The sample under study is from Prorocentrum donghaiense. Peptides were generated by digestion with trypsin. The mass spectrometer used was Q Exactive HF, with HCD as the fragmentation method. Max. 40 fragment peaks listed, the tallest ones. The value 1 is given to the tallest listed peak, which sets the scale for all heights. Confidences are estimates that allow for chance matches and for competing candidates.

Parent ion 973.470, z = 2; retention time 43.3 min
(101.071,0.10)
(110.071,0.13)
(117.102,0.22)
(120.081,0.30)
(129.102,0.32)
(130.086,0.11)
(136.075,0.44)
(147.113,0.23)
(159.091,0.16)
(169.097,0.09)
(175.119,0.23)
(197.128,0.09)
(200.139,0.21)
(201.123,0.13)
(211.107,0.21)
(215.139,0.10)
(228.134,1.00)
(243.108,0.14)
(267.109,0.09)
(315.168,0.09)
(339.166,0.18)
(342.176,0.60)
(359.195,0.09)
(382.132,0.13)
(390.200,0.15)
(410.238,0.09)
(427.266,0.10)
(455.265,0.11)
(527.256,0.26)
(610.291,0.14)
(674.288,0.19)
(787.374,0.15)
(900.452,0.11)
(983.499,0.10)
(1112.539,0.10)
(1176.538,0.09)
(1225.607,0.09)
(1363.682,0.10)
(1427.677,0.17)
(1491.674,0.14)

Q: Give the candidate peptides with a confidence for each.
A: VQNLSDLEM(ox)LLM(ox)HNEK, probability 99%

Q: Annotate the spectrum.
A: 101.071 [immonium Q], 110.071 [immonium H], 129.102 [y1-H2O], 130.086 [y1-NH3], 147.113 [y1], 200.139 [a2], 201.123 [internal LS], 211.107 [b2-NH3], 228.134 [b2], 243.108 [internal QN], 315.168 [internal NLS], 342.176 [b3], 390.200 [y3], 427.266 [a4], 455.265 [b4], 527.256 [y4], 610.291 [y5-CH4SO], 674.288 [y5], 787.374 [y6], 900.452 [y7], 983.499 [y8-CH4SO], 1112.539 [y9-CH4SO], 1176.538 [y9], 1427.677 [y12-CH4SO], 1491.674 [y12]

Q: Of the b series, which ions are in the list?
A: b2, b3 and b4.

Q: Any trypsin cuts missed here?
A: Count: 0.

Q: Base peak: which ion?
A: Peak at m/z 228.134, assigned b2: the first 2 residues (VQ), charge 1+.

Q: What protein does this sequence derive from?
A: 60S ribosomal protein L17 (PCOR1329_LOCUS51397, A0ABN9UT22, Prorocentrum cordatum), residues 317 to 332 (other genes whose proteins hold it: 3).